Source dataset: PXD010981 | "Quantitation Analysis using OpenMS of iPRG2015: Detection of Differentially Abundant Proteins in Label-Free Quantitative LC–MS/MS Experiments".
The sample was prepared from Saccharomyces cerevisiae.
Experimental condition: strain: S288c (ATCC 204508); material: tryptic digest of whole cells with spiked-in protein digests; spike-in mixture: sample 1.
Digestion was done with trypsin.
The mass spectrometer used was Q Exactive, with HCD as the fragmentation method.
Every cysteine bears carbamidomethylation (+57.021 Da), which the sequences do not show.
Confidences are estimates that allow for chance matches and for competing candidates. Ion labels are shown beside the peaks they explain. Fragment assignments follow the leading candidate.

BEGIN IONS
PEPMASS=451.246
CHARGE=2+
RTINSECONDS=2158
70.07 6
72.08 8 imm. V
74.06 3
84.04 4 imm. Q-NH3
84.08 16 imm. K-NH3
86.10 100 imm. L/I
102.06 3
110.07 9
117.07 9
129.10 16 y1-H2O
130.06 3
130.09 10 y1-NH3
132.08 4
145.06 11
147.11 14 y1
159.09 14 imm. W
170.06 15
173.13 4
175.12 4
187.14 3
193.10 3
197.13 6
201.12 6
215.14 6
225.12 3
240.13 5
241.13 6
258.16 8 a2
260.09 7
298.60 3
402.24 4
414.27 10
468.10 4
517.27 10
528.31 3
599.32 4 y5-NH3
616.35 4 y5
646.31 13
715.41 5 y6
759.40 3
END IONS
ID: WVQNNLK (prob. 98%)
Calculated monoisotopic mass: 900.4818 Da | Bond coverage: 3 of 6 | Protein match: Protein BZZ1 (BZZ1, P38822) | Taxon: Saccharomyces cerevisiae